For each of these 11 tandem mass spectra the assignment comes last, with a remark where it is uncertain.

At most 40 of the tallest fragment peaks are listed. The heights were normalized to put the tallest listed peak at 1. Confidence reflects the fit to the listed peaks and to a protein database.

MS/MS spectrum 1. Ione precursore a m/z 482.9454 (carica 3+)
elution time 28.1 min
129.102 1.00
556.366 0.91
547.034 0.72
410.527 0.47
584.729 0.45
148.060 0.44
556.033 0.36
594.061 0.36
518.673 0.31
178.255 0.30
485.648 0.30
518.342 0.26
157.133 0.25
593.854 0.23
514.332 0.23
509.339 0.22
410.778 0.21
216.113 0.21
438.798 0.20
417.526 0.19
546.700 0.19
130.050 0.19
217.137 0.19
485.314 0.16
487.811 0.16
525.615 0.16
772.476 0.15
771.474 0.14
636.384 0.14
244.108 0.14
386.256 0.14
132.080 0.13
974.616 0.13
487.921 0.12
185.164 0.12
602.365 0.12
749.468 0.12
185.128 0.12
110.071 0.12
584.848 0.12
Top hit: GWQTPKIYLRGK (very likely, 90%)
What each peak is:
129.102,y1-H2O
216.113,a2
244.108,b2
487.811,y8^2
593.854,y10-NH3^2
602.365,y10^2
636.384,y5
749.468,y6
974.616,y8

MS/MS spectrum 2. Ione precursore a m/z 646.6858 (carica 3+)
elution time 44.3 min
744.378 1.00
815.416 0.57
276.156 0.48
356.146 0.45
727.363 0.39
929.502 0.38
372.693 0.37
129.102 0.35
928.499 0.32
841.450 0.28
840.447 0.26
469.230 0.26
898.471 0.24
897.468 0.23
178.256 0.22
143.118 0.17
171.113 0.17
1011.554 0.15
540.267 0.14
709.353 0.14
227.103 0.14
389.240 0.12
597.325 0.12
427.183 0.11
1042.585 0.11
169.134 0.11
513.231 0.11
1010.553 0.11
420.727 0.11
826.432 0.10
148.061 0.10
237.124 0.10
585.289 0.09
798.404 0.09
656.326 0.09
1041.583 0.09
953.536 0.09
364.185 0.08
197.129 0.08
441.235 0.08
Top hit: VAPVSVSDAALLAPEEIKE (near certain, 99%)
What each peak is:
143.118,a2
148.061,y1
169.134,int(PV-CO)
171.113,b2
197.129,int(PV)
227.103,int(PE)
276.156,y2
356.146,int(PEE)
372.693,y6^2
389.240,y3
427.183,int(APEE)
469.230,int(PEEI)
585.289,int(PVSVSD)
597.325,int(PEEIK)
744.378,y6
815.416,y7
826.432,b9
897.468,b10
898.471,b10 isotope
928.499,y8
1010.553,b11
1041.583,y9
1042.585,y9 isotope

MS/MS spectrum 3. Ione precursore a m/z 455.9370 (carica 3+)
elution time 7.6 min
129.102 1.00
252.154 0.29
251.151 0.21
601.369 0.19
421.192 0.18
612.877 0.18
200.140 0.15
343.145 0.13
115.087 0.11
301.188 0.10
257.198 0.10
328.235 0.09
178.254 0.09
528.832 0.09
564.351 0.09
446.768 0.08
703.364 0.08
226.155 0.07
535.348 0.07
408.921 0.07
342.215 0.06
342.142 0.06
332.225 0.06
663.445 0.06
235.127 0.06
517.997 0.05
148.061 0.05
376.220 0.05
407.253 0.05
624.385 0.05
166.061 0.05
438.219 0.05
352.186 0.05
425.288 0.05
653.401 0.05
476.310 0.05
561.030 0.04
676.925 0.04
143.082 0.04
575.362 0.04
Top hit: RLHKKPKSDKE (very likely, 90%)
What each peak is:
148.061,y1
332.225,b5^2
352.186,y6^2
407.253,b3
535.348,b4
601.369,b10-NH3^2
663.445,b5
703.364,y6

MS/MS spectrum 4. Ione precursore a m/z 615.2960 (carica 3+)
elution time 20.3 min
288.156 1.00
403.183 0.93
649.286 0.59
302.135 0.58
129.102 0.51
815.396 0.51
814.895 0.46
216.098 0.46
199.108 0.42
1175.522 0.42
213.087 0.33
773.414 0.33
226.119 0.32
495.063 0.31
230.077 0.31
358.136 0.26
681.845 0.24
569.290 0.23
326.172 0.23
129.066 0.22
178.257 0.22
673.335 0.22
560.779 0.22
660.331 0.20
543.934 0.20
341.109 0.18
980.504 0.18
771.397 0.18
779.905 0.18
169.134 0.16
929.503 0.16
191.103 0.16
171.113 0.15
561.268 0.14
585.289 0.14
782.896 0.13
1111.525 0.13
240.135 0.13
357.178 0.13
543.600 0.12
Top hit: TNPDIKPSNVEPM(+15.99)EKE (toss-up, 60%)
What each peak is:
216.098,b2
326.172,b6-H2O^2
543.600,y14^3
543.934,y14^3 isotope
585.289,y5-CH4SO
649.286,y5
782.896,y14-CH4SO^2
814.895,y14^2
815.396,y14^2 isotope
1111.525,y10-CH4SO
1175.522,y10

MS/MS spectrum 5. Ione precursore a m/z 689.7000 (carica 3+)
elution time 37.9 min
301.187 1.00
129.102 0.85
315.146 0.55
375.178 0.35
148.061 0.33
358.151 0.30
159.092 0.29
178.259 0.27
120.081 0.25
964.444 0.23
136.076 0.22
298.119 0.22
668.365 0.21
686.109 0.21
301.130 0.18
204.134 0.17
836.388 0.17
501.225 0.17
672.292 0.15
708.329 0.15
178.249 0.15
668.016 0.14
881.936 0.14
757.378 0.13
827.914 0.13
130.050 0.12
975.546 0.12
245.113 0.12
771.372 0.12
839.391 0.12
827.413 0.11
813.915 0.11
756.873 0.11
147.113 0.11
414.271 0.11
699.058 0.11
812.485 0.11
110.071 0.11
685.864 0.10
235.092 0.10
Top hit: AM(+15.99)RWFQQKYDGIILPGK (near certain, 98%)
What each peak is:
120.081,immonium F
129.102,y1-H2O
136.076,immonium Y
147.113,y1
159.092,immonium W
204.134,y2
301.187,y3
358.151,b3-NH3
375.178,b3
414.271,y4
668.365,p-CH4SO^3
708.329,b5
812.485,y8
827.413,b13^2
827.914,b13^2 isotope
836.388,b6
964.444,b7
975.546,y9

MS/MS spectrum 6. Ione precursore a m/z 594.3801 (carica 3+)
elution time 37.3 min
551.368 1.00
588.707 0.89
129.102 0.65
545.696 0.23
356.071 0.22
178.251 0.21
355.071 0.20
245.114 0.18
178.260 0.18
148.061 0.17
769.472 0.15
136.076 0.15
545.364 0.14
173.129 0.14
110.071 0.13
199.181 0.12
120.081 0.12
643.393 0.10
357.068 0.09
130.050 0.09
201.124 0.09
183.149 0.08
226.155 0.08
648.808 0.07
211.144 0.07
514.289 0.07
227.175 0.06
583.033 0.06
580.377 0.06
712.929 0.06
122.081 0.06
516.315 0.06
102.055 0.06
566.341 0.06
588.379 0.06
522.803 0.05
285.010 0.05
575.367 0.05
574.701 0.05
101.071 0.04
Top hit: LLIRKLPFQRLVRE (very likely, 90%)
What each peak is:
101.071,immonium Q
102.055,immonium E
120.081,immonium F
130.050,y1-H2O
148.061,y1
199.181,a2
227.175,b2
514.289,y8-NH3^2
516.315,y4
522.803,y8^2
588.379,p-H2O^3
588.707,p-NH3^3
643.393,y10^2
712.929,y11-NH3^2
769.472,y12-NH3^2

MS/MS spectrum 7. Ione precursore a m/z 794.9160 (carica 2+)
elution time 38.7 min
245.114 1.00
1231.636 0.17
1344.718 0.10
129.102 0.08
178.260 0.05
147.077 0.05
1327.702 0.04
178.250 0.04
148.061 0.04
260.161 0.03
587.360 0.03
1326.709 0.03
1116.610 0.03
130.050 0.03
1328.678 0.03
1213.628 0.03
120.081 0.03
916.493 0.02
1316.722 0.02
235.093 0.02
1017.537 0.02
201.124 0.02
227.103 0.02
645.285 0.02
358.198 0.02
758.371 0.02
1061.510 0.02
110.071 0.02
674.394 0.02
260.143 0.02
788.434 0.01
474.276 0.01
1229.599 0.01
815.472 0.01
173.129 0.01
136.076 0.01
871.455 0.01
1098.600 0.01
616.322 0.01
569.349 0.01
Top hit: MKTILSNQTVDIPE (near certain, 98%)
What each peak is:
130.050,y1-H2O
148.061,y1
173.129,int(LS-CO)
201.124,int(LS)
227.103,y2-H2O
245.114,y2
260.143,b2
358.198,y3
474.276,b4
569.349,b5-H2O
587.360,b5
616.322,b11^2
674.394,b6
788.434,b7
916.493,b8
1017.537,b9
1098.600,b10-H2O
1116.610,b10
1213.628,b11-H2O
1231.636,b11
1316.722,a12
1326.709,b12-H2O
1327.702,b12-NH3
1344.718,b12

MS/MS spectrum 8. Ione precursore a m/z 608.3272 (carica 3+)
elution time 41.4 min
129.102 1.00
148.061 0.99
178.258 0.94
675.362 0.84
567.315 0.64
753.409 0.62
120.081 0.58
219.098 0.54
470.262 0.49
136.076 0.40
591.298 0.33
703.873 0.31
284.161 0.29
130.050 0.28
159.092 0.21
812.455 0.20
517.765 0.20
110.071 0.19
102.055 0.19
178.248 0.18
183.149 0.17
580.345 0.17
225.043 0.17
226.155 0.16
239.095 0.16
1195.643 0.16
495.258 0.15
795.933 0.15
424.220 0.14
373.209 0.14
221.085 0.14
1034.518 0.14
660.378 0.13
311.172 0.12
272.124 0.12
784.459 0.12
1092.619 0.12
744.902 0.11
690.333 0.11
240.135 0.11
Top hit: VGPGPGGITRSILNADVAE (very likely, 90%)
What each peak is:
102.055,immonium E
129.102,a2
130.050,y1-H2O
148.061,y1
219.098,y2
226.155,a3
311.172,b4
660.378,b14^2
744.902,b16-NH3^2
753.409,b16^2
1092.619,b12

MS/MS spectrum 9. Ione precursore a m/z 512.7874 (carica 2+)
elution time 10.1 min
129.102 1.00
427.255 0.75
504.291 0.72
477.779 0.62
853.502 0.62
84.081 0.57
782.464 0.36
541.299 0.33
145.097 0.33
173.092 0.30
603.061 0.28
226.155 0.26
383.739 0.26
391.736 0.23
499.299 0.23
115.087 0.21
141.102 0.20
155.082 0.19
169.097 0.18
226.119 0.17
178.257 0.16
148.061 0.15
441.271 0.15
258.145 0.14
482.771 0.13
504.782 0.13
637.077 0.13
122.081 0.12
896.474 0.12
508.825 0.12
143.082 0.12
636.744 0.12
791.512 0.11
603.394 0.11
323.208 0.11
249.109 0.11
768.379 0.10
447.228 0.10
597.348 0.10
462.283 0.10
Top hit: KKIDKYTE (very likely, 90%)
What each peak is:
84.081,immonium K-NH3
148.061,y1
249.109,y2
768.379,y6
896.474,y7

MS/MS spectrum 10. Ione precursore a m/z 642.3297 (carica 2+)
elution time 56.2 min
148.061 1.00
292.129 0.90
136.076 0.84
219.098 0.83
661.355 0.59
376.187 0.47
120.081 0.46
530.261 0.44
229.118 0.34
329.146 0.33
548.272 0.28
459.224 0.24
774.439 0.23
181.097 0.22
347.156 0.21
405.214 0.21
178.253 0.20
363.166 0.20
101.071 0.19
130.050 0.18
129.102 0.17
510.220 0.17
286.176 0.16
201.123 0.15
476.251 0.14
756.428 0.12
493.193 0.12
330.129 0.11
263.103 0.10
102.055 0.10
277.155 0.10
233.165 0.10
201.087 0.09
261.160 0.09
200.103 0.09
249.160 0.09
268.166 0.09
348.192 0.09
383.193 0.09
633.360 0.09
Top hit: IDFLTALYQAE (near certain, 99%)
What each peak is:
101.071,immonium Q
102.055,immonium E
120.081,immonium F
130.050,y1-H2O
136.076,immonium Y
148.061,y1
200.103,int(QA)
201.087,y2-H2O
201.123,a2
219.098,y2
229.118,b2
233.165,int(FL-CO)
249.160,int(LY-CO)
261.160,int(FL)
263.103,int(DF)
268.166,int(LTA-H2O)
277.155,int(LY)
286.176,int(LTA)
292.129,int(YQ)
329.146,y3-H2O
330.129,y3-NH3
347.156,y3
348.192,a3
363.166,int(YQA)
376.187,b3
405.214,int(LYQ)
476.251,int(ALYQ)
493.193,y4-NH3
510.220,y4
633.360,a6
661.355,b6
756.428,b7-H2O
774.439,b7

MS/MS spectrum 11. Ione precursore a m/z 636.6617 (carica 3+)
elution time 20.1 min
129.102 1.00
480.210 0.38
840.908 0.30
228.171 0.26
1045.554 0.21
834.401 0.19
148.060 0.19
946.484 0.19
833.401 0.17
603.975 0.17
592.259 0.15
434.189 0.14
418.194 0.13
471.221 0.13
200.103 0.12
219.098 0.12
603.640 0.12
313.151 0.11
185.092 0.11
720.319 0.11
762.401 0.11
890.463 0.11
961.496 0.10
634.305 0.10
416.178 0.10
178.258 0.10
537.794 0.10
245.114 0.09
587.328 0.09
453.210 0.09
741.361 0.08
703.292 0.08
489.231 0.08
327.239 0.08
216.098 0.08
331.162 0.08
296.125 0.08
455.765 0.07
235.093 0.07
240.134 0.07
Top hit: VKAQYEDIAQKSKAEAE (near certain, 99%)
What each peak is:
148.060,y1
219.098,y2
228.171,b2
537.794,y10^2
603.640,y16^3
603.975,y16^3 isotope
634.305,y6
741.361,y13^2
762.401,y7
834.401,b7
840.908,y15^2
890.463,y8
961.496,y9

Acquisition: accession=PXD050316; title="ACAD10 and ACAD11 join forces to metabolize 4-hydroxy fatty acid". The biological source of the sample is Homo sapiens. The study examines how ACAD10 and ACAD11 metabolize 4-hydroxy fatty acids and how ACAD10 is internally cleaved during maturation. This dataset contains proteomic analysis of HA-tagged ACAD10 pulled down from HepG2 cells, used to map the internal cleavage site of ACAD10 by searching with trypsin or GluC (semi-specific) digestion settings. Recorded for this sample: material: cell lysate affinity pull-down; extract: anti-HA pull-down. Proteins were proteolysed with Glu-C. Spectra from Orbitrap Fusion Lumos, fragmentation method HCD.